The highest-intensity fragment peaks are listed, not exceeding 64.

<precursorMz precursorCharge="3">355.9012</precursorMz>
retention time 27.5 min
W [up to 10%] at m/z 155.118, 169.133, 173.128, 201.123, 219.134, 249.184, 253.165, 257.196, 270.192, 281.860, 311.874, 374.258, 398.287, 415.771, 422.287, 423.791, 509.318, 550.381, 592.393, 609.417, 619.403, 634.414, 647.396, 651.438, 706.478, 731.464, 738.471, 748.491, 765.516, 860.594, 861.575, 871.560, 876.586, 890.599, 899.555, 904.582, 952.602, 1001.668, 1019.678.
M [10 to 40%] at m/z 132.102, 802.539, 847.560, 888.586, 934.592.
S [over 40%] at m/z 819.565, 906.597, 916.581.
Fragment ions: 132.102 -> y1; 201.123 -> y2-H2O; 219.134 -> y2; 253.165 -> b2-NH3; 270.192 -> b2; 398.287 -> b3; 415.771 -> b7-NH3++; 634.414 -> b5-NH3; 651.438 -> b5; 731.464 -> b6-NH3; 748.491 -> b6; 819.565 -> a7; 847.560 -> b7; 906.597 -> a8; 916.581 -> b8-H2O; 934.592 -> b8; 952.602 -> y8
Best match: LRKPRPVSL
How sure: very strong
Modifications: none
Chemical formula: C48H88N16O11
Precursor mass error: -0.1 ppm
Bonds covered: 7 of 8
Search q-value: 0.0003
Protein match: General transcription factor 3C polypeptide 1 (GTF3C1, Q12789)
Residues: 2052-2060
Organism: Homo sapiens
Measured neutral mass: 1064.682 Da
Order not fixed by the main ion series: P4-R5

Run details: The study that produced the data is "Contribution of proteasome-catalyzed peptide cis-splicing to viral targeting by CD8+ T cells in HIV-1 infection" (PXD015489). Sample organism: Homo sapiens. The sample: strain: C8166; material: T cell line cells; treatment: HIV-1 IIIB infection; extract: HLA class I-bound peptides (W6/32 immunoprecipitation). Digestion: none; peptides measured without protease treatment. What were the spectra measured on? Orbitrap Fusion Lumos.